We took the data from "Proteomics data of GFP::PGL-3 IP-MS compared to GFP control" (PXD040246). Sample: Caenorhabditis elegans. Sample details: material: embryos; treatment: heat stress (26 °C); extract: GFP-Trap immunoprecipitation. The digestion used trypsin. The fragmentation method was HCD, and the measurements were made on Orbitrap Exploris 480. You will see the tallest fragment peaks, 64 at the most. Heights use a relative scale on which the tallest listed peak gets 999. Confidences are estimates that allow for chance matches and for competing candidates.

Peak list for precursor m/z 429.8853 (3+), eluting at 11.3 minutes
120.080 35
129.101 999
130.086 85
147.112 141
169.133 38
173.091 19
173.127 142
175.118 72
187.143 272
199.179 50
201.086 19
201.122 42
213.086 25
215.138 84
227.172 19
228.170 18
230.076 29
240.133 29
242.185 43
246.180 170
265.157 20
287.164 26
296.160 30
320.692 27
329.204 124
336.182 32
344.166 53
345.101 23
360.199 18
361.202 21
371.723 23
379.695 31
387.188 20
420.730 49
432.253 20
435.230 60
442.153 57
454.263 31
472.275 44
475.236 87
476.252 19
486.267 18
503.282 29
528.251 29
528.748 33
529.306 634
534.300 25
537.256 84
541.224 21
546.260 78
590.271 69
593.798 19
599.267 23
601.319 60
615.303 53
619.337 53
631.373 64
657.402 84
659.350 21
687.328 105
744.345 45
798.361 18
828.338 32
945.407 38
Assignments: y(1)+ at 147.112; y(2)+ at 246.180; y(3)+ at 361.202; y(5)+ at 590.271; y(6)+ at 687.328; y(6)++ at 344.166; y(8)+ at 945.407; y(9)++ at 537.256; y(10)++ at 593.798; b(2)+ at 215.138; b(4)+ at 472.275; b(5)+ at 601.319; y(1)-H2O+ at 129.101; y(1)-NH3+ at 130.086; y(2)-H2O+ at 228.170; y(7)-H2O+ at 798.361; y(9)-H2O++ at 528.251; y(9)-NH3++ at 528.748; b(4)-H2O+ at 454.263; a(2)+ at 187.143; int(DND) at 345.101; int(KEE) at 387.188; int(PDND) at 442.153; int(PDNDV) at 541.224
Peptide call: TLKEEPDNDVK
Certainty: secure, 99%
Alternatives: -
Modifications: none | Formula: C54H90N14O22 | Theoretical neutral mass: 1286.6354 Da | Mass error: -1.0 ppm | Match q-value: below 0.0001 | From protein: Delta(3),Delta(2)-enoyl-CoA isomerase (ech-4, Q09603) | Residues: 38-48